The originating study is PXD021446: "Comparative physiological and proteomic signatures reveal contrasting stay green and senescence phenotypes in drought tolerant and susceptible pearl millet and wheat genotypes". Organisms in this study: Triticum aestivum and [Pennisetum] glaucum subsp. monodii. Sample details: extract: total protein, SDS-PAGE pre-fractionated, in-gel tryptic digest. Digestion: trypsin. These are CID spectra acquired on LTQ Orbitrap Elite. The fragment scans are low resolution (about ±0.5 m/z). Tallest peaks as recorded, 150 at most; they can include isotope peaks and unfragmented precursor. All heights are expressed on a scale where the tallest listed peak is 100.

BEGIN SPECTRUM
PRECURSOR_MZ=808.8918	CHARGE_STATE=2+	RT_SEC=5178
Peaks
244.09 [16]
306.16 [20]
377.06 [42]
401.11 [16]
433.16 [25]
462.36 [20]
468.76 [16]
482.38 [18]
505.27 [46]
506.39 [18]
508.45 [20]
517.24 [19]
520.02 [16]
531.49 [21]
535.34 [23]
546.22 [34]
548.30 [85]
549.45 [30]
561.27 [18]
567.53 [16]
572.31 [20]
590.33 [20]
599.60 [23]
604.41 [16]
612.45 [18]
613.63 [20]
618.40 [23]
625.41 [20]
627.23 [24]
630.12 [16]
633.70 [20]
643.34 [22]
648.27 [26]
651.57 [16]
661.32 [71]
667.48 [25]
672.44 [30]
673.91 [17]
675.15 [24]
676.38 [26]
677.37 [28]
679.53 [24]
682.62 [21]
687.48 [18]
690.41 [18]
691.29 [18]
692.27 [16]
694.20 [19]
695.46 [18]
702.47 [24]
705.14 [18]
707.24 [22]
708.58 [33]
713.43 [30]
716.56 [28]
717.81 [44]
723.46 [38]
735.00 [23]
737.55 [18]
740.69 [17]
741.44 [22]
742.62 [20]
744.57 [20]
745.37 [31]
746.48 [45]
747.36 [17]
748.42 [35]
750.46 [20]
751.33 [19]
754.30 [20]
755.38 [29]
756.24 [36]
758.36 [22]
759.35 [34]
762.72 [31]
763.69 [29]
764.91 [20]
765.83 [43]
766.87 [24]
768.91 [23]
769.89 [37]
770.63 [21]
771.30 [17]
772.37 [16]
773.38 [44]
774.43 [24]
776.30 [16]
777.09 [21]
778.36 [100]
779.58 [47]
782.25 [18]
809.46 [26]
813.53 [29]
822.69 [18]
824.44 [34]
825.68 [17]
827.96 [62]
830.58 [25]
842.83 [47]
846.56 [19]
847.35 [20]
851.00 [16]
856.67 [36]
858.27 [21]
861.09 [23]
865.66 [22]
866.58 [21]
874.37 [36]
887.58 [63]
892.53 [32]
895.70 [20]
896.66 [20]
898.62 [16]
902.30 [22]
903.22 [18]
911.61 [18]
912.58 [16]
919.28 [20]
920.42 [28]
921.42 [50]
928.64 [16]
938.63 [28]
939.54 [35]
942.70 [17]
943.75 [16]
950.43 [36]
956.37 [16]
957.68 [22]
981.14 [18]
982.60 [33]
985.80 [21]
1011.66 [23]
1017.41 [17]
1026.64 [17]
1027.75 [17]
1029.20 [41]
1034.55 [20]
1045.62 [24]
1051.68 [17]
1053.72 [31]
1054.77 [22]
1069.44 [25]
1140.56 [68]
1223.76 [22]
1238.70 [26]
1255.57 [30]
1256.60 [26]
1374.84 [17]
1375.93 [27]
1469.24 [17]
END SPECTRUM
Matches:
#1 FTLDSDNYIK[Carbamyl]AMR: 90%
Chemical formula: C70H109N19O23S; Backbone bonds with an ion: 9 of 12; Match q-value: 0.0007; Residues the ladder does not order: F1-L3, M12-R13
Identified fragments:
306.16  y(2)
377.06  y(3)
546.22  b(5)-H2O
548.30  y(4)
549.45  y(4) 13C
643.34  y(5)-H2O
661.32  y(5)
776.30  b(7)-NH3
824.44  y(6)
938.63  y(7)
956.37  b(8)
1053.72  y(8)
1054.77  y(8) 13C
1069.44  b(9)
1140.56  y(9)
1255.57  y(10)
1256.60  y(10) 13C